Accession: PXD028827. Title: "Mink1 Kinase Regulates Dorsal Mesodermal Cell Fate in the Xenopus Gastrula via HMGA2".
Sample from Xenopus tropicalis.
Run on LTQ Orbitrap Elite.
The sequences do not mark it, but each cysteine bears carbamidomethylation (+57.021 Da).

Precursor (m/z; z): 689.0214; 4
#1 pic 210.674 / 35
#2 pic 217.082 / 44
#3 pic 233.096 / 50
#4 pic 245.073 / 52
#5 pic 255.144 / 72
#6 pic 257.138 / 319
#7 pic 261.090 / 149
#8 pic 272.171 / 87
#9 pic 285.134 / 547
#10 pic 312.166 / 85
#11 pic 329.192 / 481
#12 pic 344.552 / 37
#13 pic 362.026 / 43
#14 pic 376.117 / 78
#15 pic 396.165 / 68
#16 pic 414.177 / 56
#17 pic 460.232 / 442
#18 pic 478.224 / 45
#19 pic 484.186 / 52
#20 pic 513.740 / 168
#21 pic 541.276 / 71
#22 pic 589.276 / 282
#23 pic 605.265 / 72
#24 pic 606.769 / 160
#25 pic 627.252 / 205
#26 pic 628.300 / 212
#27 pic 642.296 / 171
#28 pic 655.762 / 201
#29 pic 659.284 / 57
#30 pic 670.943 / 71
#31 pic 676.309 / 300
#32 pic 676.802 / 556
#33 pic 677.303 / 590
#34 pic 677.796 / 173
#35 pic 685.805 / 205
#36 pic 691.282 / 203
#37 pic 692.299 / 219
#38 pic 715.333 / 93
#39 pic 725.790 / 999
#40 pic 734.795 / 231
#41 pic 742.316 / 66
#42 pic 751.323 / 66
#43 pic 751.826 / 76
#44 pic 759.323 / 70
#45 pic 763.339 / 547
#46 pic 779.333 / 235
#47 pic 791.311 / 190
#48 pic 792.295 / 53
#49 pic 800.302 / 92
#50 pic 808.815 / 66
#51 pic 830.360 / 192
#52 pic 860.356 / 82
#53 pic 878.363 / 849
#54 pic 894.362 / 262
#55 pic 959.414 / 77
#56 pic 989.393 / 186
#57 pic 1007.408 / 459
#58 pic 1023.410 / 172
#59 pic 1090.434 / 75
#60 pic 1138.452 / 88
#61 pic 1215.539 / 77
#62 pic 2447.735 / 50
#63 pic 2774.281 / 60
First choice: HFES[+79.9663]TGRASAEGASM[+15.9949]MEDSSEMGPR (45%); HFESTGRAS[+79.9663]AEGASM[+15.9949]MEDSSEMGPR (25%); HFEST[+79.9663]GRASAEGASM[+15.9949]MEDSSEMGPR (15%); HFESTGRAS[+79.9663]AEGASMM[+15.9949]EDSSEMGPR (15%)
Too few site-determining ions to place the modification firmly.
Precursor neutral mass: 2752.056 Da
Matched peaks for the first candidate: 217.082: internal SE, 233.096: internal ME-CO, 245.073: internal ED, 255.144: y2-NH3, 257.138: a2, 261.090: internal ME, 272.171: y2, 285.134: b2, 312.166: y3-NH3, 329.192: y3, 376.117: internal MED, 396.165: b3-H2O, 414.177: b3, 460.232: y4, 478.224: b9-H3PO4 2+, 513.740: b10-H3PO4 2+, 589.276: y5, 606.769: b12-H3PO4 2+, 627.252: b11 2+, 642.296: b13-H3PO4 2+, 655.762: b12 2+, 659.284: y6-NH3, 676.309: y6, 685.805: b14-H3PO4 2+, 691.282: b13 2+, 725.790: b14-H2O 2+, 734.795: b14 2+, 759.323: b15-H3PO4 2+, 763.339: y7, 878.363: y8, 989.393: y9-H2O, 1007.408: y9, 1138.452: y10